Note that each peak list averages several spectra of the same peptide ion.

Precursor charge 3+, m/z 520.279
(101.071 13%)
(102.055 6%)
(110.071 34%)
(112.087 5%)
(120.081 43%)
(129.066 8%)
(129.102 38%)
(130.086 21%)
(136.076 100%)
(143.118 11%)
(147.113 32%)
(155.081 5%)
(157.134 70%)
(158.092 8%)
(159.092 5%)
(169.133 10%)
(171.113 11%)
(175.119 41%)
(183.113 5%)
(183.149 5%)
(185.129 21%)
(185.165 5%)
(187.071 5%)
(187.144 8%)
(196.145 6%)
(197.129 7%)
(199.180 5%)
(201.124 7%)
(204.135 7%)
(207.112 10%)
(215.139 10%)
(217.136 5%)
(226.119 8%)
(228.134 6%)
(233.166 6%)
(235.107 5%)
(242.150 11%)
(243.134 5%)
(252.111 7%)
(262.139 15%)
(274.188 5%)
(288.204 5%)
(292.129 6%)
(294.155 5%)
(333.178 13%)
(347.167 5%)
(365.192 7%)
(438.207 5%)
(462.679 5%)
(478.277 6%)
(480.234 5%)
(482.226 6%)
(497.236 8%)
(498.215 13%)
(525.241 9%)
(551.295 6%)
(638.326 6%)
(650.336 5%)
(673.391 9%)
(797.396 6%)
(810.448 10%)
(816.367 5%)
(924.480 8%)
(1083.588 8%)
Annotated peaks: y1 +K at 147.113; y2 +D at 262.139; y3 +A at 333.178; y6 +NII at 673.391; y7 +H at 810.448; y10 +SSV at 1083.588; b2 +AL at 185.129; b3 +G at 242.150; y1-H2O at 129.102; y1-NH3 at 130.086; a2 at 157.134; GA-CO internal at 101.071; GA internal at 129.066; LG-CO internal at 143.118; LG internal at 171.113; AD internal at 187.071; AY-CO internal at 207.112; NI internal at 228.134; AY internal at 235.107; HN internal at 252.111; GAY internal at 292.129; HNI internal at 365.192; SVHN internal at 438.207; HNII internal at 478.277; imm H at 110.071; imm Y at 136.076
Sequence: ALGAYSSVHNIIADK, probability 99%
Calculated mass: 1557.8151 Da
Bond coverage: 8 of 14
From protein: Quinone oxidoreductase 1 (qorA, P28304)
Residues: 91-105
Protein's organism: Escherichia coli

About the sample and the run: The sample comes from Escherichia coli. Fragmentation type: HCD.